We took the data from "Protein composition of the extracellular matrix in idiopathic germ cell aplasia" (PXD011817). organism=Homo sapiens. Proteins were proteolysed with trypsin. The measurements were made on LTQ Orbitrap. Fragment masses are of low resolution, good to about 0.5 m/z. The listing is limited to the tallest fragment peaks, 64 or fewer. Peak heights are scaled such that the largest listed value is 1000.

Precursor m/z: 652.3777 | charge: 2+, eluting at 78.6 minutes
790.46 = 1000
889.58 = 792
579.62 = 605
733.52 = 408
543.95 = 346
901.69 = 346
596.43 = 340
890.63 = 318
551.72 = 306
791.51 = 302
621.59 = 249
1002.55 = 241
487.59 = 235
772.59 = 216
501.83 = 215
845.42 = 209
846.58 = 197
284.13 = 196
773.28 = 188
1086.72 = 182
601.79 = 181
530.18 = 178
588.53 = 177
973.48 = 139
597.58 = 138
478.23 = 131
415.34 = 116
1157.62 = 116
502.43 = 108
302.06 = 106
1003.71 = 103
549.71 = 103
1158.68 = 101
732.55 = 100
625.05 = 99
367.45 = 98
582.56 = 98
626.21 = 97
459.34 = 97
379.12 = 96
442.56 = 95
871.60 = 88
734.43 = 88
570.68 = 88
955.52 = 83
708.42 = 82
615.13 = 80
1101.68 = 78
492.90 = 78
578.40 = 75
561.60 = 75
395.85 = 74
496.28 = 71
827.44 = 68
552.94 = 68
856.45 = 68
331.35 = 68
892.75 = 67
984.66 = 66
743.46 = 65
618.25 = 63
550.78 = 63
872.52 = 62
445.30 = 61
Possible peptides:
#1 TTVIVGHHQLAK, 0.99
PTMs: none | Elemental formula: C58H98N18O16 | Theoretical neutral mass: 1302.7408 Da | Error: +0.0 ppm | Backbone bonds with an ion: 10 of 11 | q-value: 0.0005 | Neutral mass: 1302.741 Da
Fragment ions: 790.46 -> y7, 889.58 -> y8, 579.62 -> b11++, 733.52 -> y6, 543.95 -> b10++, 596.43 -> y5, 890.63 -> y8 iso1, 551.72 -> y10++, 791.51 -> y7 iso1, 1002.55 -> y9, 501.83 -> y9++, 845.42 -> b8, 284.13 -> b3-H2O, 1086.72 -> b10, 973.48 -> b9, 597.58 -> y5 iso1, 415.34 -> b4, 1157.62 -> b11, 302.06 -> b3, 1003.71 -> y9 iso1, 1158.68 -> b11 iso1, 367.45 -> y6++, 459.34 -> y4, 734.43 -> y6 iso1, 955.52 -> b9-H2O, 708.42 -> b7, 1101.68 -> y10, 578.40 -> y5-H2O, 395.85 -> y7++, 496.28 -> b5-H2O, 827.44 -> b8-H2O, 331.35 -> y3, 984.66 -> y9-H2O, 445.30 -> y8++